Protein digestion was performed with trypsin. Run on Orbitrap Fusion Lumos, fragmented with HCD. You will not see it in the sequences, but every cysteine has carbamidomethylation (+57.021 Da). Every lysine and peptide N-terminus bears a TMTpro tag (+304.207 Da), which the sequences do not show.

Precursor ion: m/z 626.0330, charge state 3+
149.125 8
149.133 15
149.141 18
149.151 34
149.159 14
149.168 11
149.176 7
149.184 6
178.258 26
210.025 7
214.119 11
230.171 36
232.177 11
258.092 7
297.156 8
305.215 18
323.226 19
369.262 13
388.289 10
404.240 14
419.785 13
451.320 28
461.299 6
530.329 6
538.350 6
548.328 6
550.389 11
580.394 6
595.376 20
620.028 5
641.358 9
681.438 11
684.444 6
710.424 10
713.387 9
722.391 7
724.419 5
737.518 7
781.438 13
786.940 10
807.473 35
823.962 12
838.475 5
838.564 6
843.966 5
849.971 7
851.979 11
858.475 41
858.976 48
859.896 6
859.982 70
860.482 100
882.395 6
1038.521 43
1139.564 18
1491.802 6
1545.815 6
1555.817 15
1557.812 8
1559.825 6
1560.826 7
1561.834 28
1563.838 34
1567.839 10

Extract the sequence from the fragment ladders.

At charge 3+, a precursor m/z of 626.0330 gives a neutral mass of 1875.077 Da.

y series, C-terminal residue first, counted from water plus a proton (19.018):
y1 451.320: +432.302 = K(+304.21)
y2 538.350: +87.030 = S
y3 595.376: +57.026 = G
y4 724.419: +129.043 = E
y5 781.438: +57.019 = G
y7 1038.521: +257.083 = a gap (could be C(+57.02) + P, or E + Q, in either order)
y8 1139.564: +101.043 = T
Step from the last y ion to MH+: 736.52 = K(+304.21) with the terminal +304.21

Take a proton (1.007) as the start and read the b series from the N-terminus:
b1 737.518: +736.511 = K(+304.21) with the terminal +304.21
b2 838.564: +101.046 = T

Sequence with mass gaps: KT{257.083}GEGSK.

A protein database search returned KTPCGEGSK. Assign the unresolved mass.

257.083 = PC[Carbamidomethyl] (calculated 257.083)
The whole peptide comes to 1875.071 Da, against 1875.077 measured.

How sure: near certain
What each peak is: 305.215 intact tag, 369.262 b1²⁺, 419.785 b2²⁺, 451.320 y1, 538.350 y2, 548.328 b4²⁺, 595.376 y3, 620.028 parent-H2O³⁺, 641.358 b6²⁺, 713.387 b8²⁺, 724.419 y4, 737.518 b1, 781.438 y5, 838.564 b2, 1038.521 y7, 1139.564 y8